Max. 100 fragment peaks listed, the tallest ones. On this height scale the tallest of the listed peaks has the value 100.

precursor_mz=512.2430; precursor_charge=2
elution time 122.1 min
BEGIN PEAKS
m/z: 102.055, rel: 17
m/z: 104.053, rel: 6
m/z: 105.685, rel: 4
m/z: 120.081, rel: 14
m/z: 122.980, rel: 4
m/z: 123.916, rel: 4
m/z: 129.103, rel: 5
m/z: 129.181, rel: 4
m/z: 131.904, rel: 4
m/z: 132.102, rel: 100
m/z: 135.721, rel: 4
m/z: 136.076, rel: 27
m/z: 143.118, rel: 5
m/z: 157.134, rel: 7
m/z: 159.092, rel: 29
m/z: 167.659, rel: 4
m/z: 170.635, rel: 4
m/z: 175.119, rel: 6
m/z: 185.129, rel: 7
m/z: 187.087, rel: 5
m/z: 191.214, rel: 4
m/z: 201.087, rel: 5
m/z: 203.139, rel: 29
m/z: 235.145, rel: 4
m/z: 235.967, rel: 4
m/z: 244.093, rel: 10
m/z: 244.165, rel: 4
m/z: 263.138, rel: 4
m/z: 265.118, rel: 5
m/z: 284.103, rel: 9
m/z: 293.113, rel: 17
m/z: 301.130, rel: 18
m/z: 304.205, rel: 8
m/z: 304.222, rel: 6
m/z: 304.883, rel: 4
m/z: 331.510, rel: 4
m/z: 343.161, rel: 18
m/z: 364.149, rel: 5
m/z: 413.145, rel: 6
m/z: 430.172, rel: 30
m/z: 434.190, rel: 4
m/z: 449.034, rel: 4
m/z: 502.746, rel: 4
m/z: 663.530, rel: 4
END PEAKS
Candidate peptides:
* WNEVYEAL (high)
Molecular formula: C48H66N10O15; Monoisotopic mass: 1022.4709 Da; Bonds covered: 4 of 7; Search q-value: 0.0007; Source protein: Extended synaptotagmin-2 (ESYT2, A0FGR8)
Annotation:
102.055 immonium E
132.102 y1
136.076 immonium Y
159.092 immonium W
185.129 y2-H2O
201.087 int(EA)
203.139 y2
235.145 int(VY-CO)
244.093 int(NE)
263.138 int(VY)
265.118 int(YE-CO)
284.103 b2-NH3
293.113 int(YE)
301.130 b2
343.161 int(NEV)
364.149 int(YEA)
413.145 b3-NH3
430.172 b3

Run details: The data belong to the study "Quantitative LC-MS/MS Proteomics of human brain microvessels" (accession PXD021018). Material from Homo sapiens was analysed. Label-free quantitative proteomics of microvessels isolated from human brain samples to measure drug-metabolizing enzymes, transporters and other proteins for use in physiologically based pharmacokinetic models. The samples are individual donor brains. The sample: material: brain microvessels; extract: tryptic peptides (FASP). Digestion was done with trypsin. The spectra come from Q Exactive HF, and fragmentation was by HCD.